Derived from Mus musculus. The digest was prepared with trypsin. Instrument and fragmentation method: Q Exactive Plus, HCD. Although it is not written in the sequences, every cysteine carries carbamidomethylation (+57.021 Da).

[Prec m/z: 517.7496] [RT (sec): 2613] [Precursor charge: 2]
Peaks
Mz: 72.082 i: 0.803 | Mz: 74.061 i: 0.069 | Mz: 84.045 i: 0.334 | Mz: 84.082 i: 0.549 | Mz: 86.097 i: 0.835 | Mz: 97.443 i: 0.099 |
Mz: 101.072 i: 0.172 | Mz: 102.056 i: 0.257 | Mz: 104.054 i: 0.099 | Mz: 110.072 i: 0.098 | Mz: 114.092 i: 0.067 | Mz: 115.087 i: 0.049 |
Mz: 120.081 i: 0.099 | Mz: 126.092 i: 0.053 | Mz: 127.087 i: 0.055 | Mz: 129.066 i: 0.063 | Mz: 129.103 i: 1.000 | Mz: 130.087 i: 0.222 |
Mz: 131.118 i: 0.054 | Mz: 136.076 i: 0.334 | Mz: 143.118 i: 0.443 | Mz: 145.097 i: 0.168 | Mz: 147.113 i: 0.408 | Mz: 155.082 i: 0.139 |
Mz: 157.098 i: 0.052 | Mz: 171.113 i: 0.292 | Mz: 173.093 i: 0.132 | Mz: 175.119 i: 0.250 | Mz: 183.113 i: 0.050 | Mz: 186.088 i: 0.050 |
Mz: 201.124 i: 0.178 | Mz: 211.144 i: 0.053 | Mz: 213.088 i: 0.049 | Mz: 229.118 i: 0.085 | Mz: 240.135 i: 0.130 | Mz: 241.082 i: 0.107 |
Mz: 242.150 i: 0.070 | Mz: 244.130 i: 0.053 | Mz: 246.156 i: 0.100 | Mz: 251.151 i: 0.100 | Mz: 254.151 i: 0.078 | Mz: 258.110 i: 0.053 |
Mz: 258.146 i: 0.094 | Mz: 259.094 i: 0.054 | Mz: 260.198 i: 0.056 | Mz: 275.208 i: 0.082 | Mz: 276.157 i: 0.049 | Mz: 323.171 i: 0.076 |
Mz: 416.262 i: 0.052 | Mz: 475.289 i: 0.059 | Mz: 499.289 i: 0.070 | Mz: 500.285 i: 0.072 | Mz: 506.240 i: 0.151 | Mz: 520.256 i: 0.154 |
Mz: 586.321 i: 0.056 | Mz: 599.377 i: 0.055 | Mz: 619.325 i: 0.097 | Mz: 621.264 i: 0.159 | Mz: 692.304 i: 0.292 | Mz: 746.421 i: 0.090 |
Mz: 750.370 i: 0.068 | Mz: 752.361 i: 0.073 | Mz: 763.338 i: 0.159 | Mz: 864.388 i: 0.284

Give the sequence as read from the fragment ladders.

At charge 2+, a precursor m/z of 517.7496 gives a neutral mass of 1033.485 Da.

Reading the y ions from the C-terminus, with water plus a proton (19.018) as the start:
y1 175.119: +156.101 = R
y2 246.156: +71.037 = A
y4 506.240: +260.084 = a mass that would fit E + M
y5 621.264: +115.024 = D
y6 692.304: +71.040 = A
y7 763.338: +71.034 = A
y8 864.388: +101.050 = T
Last y ion to whole peptide (MH+): 170.10 = a mass that would fit A + V, or G + L/I

The steps fix [170.10]TAAD[260.084]AR, where a mass stands for residues that they leave open.

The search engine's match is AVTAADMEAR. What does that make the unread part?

170.10 = AV (calculated 170.106)
260.084 = ME (calculated 260.083)
Whole peptide: calculated 1033.486 Da, measured 1033.485.

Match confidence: 99%
Ion assignments:
72.082,imm V
74.061,imm T
84.045,imm E-H2O
102.056,imm E
104.054,imm M
143.118,a(2)
171.113,b(2)
175.119,y(1)
244.130,internal TAA
246.156,y(2)
254.151,b(3)-H2O
258.110,internal AAD
506.240,y(4)
621.264,y(5)
692.304,y(6)
763.338,y(7)
864.388,y(8)